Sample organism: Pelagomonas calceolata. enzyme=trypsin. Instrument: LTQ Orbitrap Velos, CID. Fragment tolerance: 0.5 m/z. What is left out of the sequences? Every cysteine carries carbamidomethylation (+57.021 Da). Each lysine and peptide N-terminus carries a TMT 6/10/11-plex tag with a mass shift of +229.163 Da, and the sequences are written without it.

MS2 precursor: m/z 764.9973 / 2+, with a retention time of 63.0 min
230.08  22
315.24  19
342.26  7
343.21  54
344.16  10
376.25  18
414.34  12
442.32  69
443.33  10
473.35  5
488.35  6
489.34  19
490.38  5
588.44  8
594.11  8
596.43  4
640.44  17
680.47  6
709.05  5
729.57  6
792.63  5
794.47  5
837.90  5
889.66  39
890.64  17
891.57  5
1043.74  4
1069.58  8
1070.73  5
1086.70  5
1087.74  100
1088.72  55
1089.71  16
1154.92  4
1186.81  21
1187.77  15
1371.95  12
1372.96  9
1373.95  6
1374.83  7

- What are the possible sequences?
    IVPTPGFVLK	99%

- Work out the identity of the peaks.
  1087.74 = y8; 442.32 = b2; 1088.72 = y8 iso1; 343.21 = b1; 889.66 = y6; 1186.81 = y9; 315.24 = a1; 489.34 = y2; 376.25 = y1; 890.64 = y6 iso1; 640.44 = b4; 1187.77 = y9 iso1; 414.34 = a2; 443.33 = b2 iso1; 1069.58 = y8-18; 594.11 = y9^2+; 588.44 = y3; 792.63 = y5; 490.38 = y2 iso1; 794.47 = b6

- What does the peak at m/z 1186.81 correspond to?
  m/z 1186.81 is labelled y9, which refers to the last 9 residues (VPTPGFVLK), charge 1+.

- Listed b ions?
  b1, b2, b4 and b6.

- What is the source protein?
  PIH1 N-terminal domain-containing protein (PECAL_5P29020, A0A8J2T170), residues 156 to 165 (shared; other genes: 2).

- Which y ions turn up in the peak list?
  y1, y2, y3, y5, y6, y8 and y9.